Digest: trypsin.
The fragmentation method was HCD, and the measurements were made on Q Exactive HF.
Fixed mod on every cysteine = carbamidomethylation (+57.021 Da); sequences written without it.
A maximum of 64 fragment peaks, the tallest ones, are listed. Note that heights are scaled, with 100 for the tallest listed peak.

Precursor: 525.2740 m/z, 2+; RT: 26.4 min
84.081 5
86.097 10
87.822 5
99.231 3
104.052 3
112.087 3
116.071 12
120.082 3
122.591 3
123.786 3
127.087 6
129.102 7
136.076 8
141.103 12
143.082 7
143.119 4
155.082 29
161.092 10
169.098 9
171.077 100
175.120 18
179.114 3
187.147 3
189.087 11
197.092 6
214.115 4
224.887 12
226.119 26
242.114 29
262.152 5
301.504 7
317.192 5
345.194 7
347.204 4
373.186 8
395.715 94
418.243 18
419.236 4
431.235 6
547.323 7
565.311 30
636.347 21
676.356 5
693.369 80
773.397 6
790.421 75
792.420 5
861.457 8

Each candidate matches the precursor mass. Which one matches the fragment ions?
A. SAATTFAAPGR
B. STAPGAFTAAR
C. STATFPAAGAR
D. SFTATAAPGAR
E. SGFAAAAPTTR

B. Ion matches (b and y): 1 for A, 11 for B, 7 for C, 1 for D and 1 for E.

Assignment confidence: 99%
Fragment assignments: 112.087 [imm(R-NH3)] | 120.082 [imm(F)] | 127.087 [int. PG-CO] | 141.103 [int. AP-CO] | 143.082 [int. AA] | 155.082 [int. PG] | 161.092 [a2] | 169.098 [int. AP] | 171.077 [b2-H2O] | 175.120 [y1] | 189.087 [b2] | 226.119 [int. APG] | 242.114 [b3-H2O] | 317.192 [y3] | 373.186 [int. PGAF] | 395.715 [y8++] | 418.243 [y4] | 431.235 [y9++] | 565.311 [y5] | 636.347 [y6] | 693.369 [y7] | 773.397 [y8-NH3] | 790.421 [y8] | 861.457 [y9]